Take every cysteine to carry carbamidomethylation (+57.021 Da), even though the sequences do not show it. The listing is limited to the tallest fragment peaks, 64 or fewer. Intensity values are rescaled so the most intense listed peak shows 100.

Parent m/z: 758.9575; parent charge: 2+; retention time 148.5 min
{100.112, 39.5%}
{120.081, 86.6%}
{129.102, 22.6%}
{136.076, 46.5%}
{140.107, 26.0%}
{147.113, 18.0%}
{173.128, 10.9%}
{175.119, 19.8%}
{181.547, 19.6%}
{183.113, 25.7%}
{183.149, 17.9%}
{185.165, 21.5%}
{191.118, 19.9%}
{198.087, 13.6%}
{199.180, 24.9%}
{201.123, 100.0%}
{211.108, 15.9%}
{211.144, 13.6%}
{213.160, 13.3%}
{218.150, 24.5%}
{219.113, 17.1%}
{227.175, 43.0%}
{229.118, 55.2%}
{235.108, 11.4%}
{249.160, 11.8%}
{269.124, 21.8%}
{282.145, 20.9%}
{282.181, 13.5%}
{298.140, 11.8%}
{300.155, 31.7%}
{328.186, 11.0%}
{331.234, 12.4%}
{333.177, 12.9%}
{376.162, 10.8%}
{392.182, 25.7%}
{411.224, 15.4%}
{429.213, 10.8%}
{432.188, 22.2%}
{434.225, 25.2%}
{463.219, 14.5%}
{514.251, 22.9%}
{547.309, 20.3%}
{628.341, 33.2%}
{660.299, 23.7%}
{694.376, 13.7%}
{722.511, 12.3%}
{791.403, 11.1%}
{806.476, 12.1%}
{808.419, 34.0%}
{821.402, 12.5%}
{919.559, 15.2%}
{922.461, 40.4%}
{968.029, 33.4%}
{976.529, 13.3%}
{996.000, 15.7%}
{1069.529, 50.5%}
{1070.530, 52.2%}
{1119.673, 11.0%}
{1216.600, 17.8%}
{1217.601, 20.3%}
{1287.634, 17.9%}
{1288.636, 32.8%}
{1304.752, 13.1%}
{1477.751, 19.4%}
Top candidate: LVGQSIIAYLQK(prop)K
Est. probability: 0.40
Could also be: another sequence or form, 0.60
Explained peaks:
147.113 → y1
331.234 → y2
806.476 → y6
919.559 → y7
1119.673 → y9
1304.752 → y11
213.160 → b2
129.102 → y1-H2O
185.165 → a2
136.076 → imm. Y

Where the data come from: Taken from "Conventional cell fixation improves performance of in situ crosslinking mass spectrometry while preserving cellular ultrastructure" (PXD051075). The study's record names Escherichia coli and Homo sapiens. Protease for the digest: trypsin. Acquisition: HCD on Orbitrap Eclipse.